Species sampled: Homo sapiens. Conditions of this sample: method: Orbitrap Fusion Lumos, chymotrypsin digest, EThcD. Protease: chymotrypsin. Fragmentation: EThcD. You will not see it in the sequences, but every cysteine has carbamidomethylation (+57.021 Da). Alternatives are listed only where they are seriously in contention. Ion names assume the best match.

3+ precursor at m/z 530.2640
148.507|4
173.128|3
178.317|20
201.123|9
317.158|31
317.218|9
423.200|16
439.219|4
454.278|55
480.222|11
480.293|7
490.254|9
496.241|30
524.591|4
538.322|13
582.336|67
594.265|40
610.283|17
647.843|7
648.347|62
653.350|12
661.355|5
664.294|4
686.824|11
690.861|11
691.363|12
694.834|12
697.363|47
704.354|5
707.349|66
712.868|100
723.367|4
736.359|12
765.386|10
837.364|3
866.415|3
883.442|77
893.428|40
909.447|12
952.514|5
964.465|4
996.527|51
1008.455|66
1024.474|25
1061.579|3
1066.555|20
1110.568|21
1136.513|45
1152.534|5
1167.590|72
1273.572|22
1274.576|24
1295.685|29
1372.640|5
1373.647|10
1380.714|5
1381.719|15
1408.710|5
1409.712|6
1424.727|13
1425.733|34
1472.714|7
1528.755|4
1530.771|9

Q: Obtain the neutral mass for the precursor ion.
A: The expression (m/z − 1.00728) × 3 evaluates to 1587.770 Da.

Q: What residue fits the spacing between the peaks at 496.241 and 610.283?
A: Here the gap is 114.042, a match for asparagine (N) with its residue mass of 114.043.

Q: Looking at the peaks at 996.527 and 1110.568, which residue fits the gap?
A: gap=114.041; residue=asparagine (N); residue mass=114.043

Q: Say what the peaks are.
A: 439.219 y3 +KEY; 496.241 y4 +G; 610.283 y5 +N; 723.367 y6 +L; 909.447 y7 +W; 1024.474 y8 +D; 1152.534 y9 +Q; 694.834 y11++ +VH; 423.200 z3 +KEY; 480.222 z4 +G; 594.265 z5 +N; 707.349 z6 +L; 893.428 z7 +W; 1008.455 z8 +D; 1136.513 z9 +Q; 1273.572 z10 +H; 1372.640 z11 +V; 686.824 z11++; 736.359 z12++ +V; 201.123 b2 +TV; 866.415 b7; 490.254 b8++ +L; 704.354 b12++; 317.218 c3 +TVV; 454.278 c4 +H; 582.336 c5 +Q; 697.363 c6 +D; 883.442 c7 +W; 996.527 c8 +L; 1110.568 c9 +N; 1167.590 c10 +G; 1295.685 c11 +K; 648.347 c11++; 1424.727 c12 +E; 712.868 c12++; 1274.576 z10+H; 1373.647 z11+H; 1472.714 z12+H; 173.128 a2; 524.591 p-NH3+++

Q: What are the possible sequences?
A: TVVHQDWLNGKEY [99%]

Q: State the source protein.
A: Immunoglobulin heavy constant gamma 2 (IGHG2, P01859), residues 186 to 198.